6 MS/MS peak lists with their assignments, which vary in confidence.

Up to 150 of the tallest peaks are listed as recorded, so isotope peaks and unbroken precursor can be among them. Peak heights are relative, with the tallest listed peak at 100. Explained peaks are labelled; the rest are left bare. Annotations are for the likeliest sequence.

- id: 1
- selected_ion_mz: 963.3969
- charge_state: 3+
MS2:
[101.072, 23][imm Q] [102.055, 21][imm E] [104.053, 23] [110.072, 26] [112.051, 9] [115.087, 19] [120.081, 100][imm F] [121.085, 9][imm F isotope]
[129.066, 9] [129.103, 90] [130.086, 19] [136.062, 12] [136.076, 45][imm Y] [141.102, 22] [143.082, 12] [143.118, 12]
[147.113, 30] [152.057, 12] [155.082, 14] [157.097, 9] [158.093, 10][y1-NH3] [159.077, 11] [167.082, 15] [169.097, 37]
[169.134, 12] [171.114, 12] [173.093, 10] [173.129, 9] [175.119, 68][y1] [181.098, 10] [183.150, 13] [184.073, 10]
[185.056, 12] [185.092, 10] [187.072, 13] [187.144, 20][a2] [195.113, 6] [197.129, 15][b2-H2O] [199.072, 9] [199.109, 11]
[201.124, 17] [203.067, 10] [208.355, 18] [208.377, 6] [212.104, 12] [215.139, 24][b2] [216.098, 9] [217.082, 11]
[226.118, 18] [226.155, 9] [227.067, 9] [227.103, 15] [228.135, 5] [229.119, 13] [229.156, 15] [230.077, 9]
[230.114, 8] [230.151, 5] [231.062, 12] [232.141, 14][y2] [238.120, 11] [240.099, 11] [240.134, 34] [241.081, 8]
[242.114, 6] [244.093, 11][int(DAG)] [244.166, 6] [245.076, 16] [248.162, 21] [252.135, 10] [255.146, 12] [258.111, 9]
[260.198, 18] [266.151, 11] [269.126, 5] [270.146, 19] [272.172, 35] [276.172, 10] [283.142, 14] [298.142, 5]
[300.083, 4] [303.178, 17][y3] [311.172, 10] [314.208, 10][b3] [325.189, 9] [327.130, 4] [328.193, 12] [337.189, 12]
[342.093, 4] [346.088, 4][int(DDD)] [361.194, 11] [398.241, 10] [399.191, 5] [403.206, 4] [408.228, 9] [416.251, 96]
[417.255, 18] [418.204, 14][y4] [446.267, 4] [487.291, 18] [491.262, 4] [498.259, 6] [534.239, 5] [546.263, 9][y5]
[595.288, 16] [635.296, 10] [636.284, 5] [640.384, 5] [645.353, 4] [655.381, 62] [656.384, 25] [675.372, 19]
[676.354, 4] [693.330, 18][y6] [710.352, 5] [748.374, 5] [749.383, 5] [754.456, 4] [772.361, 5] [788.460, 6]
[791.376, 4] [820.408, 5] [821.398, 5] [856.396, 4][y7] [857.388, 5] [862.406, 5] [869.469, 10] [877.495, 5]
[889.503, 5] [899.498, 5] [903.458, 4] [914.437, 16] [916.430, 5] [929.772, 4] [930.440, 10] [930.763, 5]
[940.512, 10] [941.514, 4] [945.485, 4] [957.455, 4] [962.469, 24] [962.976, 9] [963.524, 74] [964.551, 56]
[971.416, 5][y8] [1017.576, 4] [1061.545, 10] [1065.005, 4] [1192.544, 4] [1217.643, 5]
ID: TLVVEDDVLNDDDDDDEDYFQDAGR (90%)
Taxon: Neurospora crassa

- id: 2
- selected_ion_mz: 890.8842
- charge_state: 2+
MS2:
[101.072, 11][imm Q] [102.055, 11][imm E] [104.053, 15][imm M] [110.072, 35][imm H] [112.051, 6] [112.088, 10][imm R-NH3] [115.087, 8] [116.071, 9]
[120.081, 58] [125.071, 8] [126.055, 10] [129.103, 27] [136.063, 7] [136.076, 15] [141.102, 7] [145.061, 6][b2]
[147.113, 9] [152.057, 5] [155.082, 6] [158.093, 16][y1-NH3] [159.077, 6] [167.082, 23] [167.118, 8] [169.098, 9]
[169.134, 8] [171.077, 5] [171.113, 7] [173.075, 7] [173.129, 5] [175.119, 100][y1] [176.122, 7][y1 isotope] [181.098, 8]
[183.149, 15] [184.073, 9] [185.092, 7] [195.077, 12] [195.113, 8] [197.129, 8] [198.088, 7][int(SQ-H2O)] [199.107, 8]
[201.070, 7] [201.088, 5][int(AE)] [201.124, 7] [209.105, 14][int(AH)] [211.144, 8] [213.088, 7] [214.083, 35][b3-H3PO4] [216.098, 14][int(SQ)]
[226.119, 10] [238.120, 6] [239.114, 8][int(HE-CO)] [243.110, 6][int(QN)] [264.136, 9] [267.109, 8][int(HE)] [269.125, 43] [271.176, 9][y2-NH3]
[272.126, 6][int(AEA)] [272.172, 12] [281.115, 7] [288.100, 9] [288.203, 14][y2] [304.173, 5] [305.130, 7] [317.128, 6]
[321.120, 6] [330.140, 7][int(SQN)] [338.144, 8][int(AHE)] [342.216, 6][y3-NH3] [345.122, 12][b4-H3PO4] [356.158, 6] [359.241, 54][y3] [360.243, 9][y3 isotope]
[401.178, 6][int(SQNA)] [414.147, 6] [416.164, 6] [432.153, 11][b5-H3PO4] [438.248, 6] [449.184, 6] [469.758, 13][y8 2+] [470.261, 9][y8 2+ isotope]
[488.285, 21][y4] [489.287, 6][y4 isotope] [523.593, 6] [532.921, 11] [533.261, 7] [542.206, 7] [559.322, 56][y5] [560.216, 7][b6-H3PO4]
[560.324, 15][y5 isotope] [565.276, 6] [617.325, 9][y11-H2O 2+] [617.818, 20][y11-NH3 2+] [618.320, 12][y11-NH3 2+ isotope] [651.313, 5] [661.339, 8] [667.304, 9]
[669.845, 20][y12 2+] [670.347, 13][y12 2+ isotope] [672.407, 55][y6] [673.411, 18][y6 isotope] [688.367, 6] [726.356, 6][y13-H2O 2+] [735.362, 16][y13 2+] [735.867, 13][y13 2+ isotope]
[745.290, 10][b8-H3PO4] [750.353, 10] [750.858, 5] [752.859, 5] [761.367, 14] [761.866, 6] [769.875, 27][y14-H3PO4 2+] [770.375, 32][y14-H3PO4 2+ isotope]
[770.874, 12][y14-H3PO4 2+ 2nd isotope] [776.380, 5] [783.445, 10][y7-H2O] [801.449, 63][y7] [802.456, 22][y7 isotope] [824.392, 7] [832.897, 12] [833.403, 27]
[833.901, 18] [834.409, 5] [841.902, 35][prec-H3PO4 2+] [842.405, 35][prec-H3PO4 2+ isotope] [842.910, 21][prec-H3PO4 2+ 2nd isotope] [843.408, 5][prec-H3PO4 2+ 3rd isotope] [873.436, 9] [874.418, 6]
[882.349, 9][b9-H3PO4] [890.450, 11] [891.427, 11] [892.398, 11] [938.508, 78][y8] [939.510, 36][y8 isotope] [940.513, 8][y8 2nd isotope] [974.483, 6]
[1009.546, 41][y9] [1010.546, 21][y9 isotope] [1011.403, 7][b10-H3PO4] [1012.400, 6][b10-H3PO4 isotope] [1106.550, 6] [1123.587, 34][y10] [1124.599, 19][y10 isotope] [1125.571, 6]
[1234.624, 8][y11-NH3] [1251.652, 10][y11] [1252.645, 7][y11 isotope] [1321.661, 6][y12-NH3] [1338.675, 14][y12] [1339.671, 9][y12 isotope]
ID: SGS(ph)MSQNAHEIAEALR (98%)
Taxon: Neurospora crassa

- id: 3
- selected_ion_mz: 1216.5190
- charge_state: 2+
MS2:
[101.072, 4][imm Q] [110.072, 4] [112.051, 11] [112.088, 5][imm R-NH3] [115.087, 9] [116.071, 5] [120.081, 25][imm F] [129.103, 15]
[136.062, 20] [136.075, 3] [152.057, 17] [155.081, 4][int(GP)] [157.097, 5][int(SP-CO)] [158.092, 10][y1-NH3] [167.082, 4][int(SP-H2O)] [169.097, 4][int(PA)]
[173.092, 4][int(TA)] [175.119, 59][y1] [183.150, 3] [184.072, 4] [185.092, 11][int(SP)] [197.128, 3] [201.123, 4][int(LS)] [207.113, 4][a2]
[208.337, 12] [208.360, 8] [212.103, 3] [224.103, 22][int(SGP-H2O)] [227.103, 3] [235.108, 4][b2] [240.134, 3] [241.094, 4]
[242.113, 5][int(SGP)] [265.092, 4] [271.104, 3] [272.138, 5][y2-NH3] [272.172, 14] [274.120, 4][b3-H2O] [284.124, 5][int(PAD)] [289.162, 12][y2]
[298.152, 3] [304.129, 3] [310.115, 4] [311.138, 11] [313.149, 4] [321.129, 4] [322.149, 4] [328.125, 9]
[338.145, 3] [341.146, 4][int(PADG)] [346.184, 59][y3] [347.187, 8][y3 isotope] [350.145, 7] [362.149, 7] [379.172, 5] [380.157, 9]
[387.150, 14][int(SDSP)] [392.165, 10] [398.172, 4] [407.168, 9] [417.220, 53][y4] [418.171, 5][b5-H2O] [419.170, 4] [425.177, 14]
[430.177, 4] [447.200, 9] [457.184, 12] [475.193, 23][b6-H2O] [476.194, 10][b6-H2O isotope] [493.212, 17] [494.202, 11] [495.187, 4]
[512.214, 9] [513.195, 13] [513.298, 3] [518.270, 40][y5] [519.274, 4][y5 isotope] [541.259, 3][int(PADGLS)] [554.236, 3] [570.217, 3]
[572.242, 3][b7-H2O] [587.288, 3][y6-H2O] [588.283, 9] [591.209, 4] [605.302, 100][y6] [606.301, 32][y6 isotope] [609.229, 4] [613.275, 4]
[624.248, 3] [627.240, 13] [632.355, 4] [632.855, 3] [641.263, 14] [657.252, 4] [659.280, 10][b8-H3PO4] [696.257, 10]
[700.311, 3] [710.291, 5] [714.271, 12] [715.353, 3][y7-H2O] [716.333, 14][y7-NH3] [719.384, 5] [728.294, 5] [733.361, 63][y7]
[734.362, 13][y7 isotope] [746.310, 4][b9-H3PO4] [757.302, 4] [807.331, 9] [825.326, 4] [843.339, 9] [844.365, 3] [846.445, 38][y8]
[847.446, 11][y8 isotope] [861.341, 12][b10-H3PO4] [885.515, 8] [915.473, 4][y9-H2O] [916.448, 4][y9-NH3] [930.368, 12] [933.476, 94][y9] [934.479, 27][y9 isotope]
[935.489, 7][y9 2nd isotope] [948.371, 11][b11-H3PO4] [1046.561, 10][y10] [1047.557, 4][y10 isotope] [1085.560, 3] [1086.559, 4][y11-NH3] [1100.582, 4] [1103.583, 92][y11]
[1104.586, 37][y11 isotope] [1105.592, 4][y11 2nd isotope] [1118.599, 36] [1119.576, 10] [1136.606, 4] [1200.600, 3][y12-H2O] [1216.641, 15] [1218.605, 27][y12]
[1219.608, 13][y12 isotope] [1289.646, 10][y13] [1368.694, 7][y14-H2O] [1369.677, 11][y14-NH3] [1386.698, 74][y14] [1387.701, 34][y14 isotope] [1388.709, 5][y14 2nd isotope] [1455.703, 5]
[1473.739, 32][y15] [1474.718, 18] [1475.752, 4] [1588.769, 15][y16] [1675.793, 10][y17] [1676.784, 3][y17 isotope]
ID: FSGGSGPS(ph)SDSPADGLSLQSTAGNR (55%); or FSGGS(ph)GPSSDSPADGLSLQSTAGNR (35%); or FSGGSGPSS(ph)DSPADGLSLQSTAGNR (5%)
The doubt is over which residue is modified.
Taxon: Neurospora crassa

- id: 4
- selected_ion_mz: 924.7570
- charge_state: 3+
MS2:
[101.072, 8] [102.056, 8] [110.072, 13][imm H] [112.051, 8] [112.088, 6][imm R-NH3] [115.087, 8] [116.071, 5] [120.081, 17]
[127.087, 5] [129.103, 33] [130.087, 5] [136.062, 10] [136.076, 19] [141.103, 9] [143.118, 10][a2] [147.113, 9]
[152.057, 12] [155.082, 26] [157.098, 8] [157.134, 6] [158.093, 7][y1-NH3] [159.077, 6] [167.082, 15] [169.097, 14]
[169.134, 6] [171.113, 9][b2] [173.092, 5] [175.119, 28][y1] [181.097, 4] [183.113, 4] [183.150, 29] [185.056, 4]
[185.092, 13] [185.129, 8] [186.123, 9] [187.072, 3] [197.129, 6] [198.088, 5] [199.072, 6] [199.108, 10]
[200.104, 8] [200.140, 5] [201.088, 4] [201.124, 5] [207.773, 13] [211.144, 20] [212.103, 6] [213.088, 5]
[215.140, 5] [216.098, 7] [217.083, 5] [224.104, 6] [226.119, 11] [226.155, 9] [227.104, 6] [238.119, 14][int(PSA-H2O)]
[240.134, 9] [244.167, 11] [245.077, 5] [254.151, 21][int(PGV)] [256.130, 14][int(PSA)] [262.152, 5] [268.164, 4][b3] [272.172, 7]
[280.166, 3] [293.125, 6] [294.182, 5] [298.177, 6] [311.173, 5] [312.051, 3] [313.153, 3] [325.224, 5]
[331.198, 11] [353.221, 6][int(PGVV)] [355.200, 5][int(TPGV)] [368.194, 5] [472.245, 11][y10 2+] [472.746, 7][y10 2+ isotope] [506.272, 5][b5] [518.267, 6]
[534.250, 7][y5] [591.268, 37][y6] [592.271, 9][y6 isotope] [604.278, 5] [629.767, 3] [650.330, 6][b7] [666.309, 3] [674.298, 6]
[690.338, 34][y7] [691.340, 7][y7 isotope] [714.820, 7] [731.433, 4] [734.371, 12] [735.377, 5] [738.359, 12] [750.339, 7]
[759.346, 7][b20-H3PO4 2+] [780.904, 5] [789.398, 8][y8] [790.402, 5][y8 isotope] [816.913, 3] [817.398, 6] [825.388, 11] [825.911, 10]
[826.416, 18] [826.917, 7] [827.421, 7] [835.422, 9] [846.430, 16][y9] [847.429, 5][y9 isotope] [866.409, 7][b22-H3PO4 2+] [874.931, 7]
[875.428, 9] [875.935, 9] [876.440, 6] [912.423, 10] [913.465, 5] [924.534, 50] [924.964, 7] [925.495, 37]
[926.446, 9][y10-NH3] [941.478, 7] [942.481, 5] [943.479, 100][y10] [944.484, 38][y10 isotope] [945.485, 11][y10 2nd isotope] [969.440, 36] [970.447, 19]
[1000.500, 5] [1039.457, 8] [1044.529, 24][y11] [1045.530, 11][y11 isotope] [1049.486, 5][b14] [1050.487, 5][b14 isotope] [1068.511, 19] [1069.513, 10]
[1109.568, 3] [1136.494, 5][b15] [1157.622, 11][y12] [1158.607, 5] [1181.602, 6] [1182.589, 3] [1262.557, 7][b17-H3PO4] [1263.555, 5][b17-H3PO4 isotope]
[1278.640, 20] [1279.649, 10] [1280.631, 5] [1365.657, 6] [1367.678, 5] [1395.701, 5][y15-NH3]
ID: GLPTHGSGGGGGGGSGS(ph)PSALTPGVVGGGMNR (60%); or GLPTHGSGGGGGGGSGSPS(ph)ALTPGVVGGGMNR (15%); or GLPTHGSGGGGGGGS(ph)GSPSALTPGVVGGGMNR (10%)
The doubt is over which residue is modified.
Taxon: Neurospora crassa

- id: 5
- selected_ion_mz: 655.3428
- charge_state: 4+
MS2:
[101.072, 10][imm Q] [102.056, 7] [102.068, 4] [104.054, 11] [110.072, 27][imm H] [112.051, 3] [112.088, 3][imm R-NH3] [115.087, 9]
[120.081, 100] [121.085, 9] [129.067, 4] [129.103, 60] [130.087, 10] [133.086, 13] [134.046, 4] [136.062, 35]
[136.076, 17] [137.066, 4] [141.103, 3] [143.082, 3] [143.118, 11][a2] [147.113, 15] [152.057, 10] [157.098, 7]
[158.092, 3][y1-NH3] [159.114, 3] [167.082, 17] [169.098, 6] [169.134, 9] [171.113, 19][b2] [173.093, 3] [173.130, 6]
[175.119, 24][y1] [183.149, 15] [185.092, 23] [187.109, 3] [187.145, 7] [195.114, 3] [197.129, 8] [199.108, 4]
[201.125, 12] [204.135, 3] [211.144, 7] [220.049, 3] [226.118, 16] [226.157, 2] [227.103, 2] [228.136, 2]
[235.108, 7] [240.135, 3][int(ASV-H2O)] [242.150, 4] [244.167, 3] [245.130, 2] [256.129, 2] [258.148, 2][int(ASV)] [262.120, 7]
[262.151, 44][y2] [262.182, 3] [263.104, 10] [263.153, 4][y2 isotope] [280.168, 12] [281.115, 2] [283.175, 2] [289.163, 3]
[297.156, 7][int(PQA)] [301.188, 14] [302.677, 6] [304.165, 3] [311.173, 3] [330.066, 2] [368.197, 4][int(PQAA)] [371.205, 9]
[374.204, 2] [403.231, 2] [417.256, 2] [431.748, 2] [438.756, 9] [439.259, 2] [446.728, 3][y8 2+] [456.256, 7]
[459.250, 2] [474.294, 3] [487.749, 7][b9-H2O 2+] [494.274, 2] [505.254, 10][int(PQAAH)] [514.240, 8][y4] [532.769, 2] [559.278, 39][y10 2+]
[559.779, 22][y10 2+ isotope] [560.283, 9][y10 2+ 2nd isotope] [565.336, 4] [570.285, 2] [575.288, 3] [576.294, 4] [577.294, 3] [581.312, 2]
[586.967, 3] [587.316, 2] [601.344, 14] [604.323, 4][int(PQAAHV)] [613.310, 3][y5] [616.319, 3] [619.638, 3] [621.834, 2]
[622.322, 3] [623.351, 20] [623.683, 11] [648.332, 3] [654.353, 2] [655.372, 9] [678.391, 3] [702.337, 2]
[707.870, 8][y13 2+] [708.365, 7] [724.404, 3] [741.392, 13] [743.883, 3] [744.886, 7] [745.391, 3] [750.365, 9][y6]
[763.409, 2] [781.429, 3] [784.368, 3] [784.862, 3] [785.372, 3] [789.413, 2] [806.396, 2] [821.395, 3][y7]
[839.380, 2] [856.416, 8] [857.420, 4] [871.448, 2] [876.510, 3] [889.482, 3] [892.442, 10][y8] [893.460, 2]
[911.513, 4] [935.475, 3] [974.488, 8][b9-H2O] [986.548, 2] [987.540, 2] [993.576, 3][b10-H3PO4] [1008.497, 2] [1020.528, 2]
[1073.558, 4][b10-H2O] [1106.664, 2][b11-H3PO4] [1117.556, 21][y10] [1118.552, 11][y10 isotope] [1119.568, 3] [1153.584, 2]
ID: LGLNRLS(ph)ASVLPSIPQAAHVHDSR (75%); or LGLNRLSAS(ph)VLPSIPQAAHVHDSR (15%)
The doubt is over which residue is modified.
Taxon: Neurospora crassa

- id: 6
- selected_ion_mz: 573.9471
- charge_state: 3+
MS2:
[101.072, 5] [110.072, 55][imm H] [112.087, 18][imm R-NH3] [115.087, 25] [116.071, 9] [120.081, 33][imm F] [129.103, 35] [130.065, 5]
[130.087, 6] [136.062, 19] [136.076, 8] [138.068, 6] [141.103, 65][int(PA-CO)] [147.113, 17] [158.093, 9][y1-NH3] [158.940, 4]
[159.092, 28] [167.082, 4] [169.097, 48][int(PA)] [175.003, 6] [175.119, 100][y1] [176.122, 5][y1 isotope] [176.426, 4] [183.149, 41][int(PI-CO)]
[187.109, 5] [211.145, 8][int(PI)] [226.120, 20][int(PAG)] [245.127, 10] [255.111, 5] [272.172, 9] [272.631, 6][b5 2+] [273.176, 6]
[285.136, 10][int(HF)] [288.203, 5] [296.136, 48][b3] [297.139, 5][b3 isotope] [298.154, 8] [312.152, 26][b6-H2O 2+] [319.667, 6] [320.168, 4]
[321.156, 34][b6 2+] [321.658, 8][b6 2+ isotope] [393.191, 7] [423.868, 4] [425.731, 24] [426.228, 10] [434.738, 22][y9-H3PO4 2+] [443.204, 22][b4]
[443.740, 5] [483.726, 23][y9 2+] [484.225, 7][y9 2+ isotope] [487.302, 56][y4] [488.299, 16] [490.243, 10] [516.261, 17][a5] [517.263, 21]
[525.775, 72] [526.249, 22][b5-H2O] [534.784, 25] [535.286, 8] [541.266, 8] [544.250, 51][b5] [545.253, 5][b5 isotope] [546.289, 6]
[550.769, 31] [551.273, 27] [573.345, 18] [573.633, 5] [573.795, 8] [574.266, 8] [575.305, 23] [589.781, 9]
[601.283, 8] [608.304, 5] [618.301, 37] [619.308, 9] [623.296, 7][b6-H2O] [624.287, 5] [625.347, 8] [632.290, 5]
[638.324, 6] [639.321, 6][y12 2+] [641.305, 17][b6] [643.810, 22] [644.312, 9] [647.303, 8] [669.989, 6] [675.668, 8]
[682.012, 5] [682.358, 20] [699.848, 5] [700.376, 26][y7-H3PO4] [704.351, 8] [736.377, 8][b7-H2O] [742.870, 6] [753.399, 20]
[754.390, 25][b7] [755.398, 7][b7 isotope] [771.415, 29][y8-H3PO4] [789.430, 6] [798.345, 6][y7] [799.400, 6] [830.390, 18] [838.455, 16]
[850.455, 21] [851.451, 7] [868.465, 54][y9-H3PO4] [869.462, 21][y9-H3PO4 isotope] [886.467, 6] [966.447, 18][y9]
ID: TGHFTPIPAGSS(ph)PSKR (85%); or TGHFTPIPAGS(ph)SPSKR (10%)
The doubt is over which residue is modified.
Taxon: Neurospora crassa

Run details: The sample derives from Neurospora crassa. The sample: strain: FGSC 2489; genotype: wild type; medium: Vogel's salts, pre-grown on 2% sucrose; treatment: D-glucose; dose: 2 mM; time: 2 minute; extract: IMAC phosphopeptide enrichment. Enzyme used for proteolysis: trypsin. Instrument | Q Exactive.